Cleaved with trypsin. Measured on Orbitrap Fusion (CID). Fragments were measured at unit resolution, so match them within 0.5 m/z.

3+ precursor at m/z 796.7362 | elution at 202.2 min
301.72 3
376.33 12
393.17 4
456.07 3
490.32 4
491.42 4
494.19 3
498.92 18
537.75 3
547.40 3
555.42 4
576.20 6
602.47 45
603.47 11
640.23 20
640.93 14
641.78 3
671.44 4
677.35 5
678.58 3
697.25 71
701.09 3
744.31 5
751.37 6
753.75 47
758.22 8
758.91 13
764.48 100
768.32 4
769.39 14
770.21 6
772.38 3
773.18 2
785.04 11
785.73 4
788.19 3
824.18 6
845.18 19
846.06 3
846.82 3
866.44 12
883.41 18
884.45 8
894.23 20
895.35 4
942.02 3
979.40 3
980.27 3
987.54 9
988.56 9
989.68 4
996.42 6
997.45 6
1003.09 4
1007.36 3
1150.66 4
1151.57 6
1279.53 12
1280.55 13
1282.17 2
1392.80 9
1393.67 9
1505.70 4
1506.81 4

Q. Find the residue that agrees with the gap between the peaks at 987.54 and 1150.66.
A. gap=163.12; residue=tyrosine (Y); residue mass=163.06

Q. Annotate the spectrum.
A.
301.72: y3 2+
376.33: y1
393.17: y5-H3PO4 2+
491.42: b2
498.92: y6 2+
555.42: y7 2+
602.47: y3
603.47: y3 iso1
640.23: b8 2+
671.44: y4-H3PO4
677.35: b4
697.25: b9 2+
751.37: y4-H2O
753.75: b10 2+
764.48: prec-H3PO4 3+
769.39: y4
770.21: y4 iso1
845.18: b12-H3PO4 2+
866.44: y5-NH3
883.41: y5
884.45: y5 iso1
894.23: b12 2+
979.40: y6-NH3
987.54: b6
996.42: y6
1150.66: b7
1279.53: b8
1392.80: b9
1393.67: b9 iso1
1505.70: b10
1506.81: b10 iso1

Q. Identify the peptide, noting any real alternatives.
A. (tmt)-NFSVFYYEILNS(ph)PEK(tmt) (0.99)

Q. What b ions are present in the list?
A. b2, b4, b6, b7, b8, b9, b10 and b12.

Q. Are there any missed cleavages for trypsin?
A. No site was missed.